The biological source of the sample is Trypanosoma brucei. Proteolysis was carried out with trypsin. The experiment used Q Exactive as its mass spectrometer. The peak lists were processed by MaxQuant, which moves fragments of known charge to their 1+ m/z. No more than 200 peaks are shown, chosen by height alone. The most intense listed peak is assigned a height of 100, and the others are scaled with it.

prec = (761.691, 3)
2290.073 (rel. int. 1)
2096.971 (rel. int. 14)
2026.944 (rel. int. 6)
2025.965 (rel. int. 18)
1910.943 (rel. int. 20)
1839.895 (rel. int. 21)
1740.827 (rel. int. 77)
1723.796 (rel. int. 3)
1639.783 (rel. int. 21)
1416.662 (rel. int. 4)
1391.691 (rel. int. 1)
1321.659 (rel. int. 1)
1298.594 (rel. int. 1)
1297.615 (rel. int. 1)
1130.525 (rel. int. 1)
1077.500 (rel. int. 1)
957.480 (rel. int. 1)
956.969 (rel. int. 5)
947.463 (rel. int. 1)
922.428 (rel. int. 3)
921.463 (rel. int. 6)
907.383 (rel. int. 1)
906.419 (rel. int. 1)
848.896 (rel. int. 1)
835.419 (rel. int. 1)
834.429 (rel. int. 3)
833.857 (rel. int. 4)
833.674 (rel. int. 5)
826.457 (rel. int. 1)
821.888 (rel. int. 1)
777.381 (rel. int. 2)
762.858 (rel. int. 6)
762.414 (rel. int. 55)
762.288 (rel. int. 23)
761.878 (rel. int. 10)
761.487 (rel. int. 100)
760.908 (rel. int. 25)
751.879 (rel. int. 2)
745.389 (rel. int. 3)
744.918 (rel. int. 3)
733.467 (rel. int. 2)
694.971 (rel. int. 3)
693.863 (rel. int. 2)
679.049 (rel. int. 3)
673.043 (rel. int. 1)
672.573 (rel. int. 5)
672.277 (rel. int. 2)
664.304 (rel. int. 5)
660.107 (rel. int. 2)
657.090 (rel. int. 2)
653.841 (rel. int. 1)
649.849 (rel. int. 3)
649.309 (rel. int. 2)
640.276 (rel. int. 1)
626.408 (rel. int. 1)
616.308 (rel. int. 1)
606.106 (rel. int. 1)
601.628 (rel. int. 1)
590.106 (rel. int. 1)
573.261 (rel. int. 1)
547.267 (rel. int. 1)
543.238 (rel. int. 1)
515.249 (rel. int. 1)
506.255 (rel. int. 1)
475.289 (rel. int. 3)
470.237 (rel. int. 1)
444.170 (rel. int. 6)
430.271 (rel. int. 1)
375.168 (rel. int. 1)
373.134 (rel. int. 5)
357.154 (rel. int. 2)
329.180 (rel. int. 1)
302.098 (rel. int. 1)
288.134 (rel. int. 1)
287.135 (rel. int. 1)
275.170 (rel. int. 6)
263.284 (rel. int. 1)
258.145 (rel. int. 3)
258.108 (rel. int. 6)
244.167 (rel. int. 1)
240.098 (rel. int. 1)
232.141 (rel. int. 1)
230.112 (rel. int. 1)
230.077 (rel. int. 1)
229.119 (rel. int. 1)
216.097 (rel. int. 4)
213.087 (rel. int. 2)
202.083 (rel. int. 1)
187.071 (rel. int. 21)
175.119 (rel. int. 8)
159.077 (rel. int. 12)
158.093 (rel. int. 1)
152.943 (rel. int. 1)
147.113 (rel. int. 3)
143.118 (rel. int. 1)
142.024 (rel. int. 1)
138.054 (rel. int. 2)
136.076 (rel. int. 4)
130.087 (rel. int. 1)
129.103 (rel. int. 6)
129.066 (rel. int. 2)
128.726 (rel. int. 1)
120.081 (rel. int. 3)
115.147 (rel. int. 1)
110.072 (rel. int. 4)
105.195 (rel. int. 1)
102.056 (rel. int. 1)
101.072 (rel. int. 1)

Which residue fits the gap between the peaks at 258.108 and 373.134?
Observed 115.026, residue mass 115.027, matched to aspartate (D).

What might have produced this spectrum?
#1 DAADAVTGERPHNDSLQETTR (confidence 99%)

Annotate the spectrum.
101.072 imm(Q) | 102.056 imm(E) | 110.072 imm(H) | 158.093 y1-NH3 | 159.077 a2 | 175.119 y1 | 187.071 b2 | 202.083 int. ND-CO | 230.077 int. ND | 230.112 a3 | 240.098 b3-H2O | 258.108 b3 | 258.145 int. VTG | 329.180 int. SLQ | 373.134 b4 | 444.170 b5 | 506.255 y4 | 515.249 a6 | 543.238 b6 | 616.308 y5-H2O | 649.309 y11++ | 664.304 int. PHNDSL | 834.429 y7 | 947.463 y17-NH3++ | 1297.615 y11 | 1639.783 y14 | 1723.796 y15-NH3 | 1740.827 y15 | 1839.895 y16 | 1910.943 y17 | 2025.965 y18 | 2096.971 y19